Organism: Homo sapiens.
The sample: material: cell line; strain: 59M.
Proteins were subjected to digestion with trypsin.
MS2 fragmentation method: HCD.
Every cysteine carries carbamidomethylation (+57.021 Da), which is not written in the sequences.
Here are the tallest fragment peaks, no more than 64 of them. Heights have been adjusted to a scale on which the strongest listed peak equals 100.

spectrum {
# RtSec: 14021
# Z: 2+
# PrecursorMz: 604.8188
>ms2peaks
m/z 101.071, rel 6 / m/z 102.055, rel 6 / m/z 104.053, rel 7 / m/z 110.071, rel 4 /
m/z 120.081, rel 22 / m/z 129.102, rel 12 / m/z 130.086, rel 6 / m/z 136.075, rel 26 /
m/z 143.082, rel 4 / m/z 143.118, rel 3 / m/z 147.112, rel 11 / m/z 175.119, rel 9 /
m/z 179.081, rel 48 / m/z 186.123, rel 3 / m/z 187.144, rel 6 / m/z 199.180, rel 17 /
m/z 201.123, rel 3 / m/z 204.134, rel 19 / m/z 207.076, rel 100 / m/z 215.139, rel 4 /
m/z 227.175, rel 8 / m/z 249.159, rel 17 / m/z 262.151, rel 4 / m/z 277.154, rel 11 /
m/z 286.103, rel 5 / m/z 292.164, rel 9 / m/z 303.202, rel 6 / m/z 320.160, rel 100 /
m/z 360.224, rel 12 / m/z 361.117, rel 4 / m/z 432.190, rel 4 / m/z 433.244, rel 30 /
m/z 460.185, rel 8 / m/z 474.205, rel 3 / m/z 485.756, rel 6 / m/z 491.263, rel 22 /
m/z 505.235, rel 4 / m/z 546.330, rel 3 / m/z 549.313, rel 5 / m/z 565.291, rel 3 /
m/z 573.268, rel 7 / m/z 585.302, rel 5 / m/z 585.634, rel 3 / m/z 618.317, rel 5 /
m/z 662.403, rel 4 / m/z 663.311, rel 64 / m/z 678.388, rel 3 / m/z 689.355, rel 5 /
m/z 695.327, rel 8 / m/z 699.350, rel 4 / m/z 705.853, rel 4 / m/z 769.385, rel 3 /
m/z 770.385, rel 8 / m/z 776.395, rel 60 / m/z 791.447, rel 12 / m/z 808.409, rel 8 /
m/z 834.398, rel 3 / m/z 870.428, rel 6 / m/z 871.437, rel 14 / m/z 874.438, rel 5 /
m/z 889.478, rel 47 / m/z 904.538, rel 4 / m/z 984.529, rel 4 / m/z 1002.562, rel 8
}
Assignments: y1 +K 147.112, y2 +G 204.134, y3 +V 303.202, y4 +G 360.224, y5 +M 491.263, y7 +GD 663.311, y8 +I 776.395, y9 +I 889.478, y10 +I 1002.562, b1 +[Carbamyl]-Y 207.076, b2 +I 320.160, b3 +I 433.244, b4 +I 546.330, y1-H2O 129.102, y1-NH3 130.086, y2-H2O 186.123, a1 179.081, a2 292.164, int. II-CO 199.180, int. II 227.175, int. GDMG 361.117, imm(M) 104.053, imm(Y) 136.075
Suggested sequence: [Carbamyl]-YIIIGDMGVGK
How sure: 0.99
Monoisotopic mass: 1207.6271 Da | Mass error: -3.3 ppm | Cleavages seen: 9 of 10